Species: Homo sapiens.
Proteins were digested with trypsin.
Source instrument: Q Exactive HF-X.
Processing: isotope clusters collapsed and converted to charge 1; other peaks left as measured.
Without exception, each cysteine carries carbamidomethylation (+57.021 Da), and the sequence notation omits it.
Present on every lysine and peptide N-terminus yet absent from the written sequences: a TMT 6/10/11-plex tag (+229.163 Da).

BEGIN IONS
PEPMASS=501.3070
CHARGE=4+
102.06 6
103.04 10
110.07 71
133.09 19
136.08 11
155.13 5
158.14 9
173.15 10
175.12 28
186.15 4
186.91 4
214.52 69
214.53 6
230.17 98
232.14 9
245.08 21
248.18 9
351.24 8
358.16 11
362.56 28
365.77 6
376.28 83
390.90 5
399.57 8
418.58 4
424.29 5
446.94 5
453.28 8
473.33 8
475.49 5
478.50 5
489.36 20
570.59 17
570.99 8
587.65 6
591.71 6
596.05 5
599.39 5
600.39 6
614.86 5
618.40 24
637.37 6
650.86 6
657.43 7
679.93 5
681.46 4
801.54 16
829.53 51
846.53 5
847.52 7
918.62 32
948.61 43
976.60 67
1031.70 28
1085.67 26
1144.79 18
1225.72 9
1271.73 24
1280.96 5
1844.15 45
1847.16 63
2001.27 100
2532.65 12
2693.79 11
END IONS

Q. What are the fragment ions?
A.
y1 376.28
y2 489.36
y3 618.40
b2(2+) 351.24
b3 829.53
b4 976.60
b7 1271.73
y3-H2O 600.39
a3 801.54
a4 948.61
E immonium 102.06
H immonium 110.07
cleaved tag 230.17

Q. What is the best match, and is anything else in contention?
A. NKQFHTGIEIK
Confidence in the match: 0.99
Close rivals: none

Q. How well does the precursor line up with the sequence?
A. Calculated m/z 501.3068 implies an error of +0.5 ppm.

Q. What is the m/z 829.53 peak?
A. Assignment for m/z 829.53: b3, i.e. the first 3 residues (NKQ), charge 1+.

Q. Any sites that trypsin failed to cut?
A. Number missed: 1, directly after K2.

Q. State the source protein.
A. Protein argonaute-2 (AGO2, Q9UKV8), residues 439 to 449.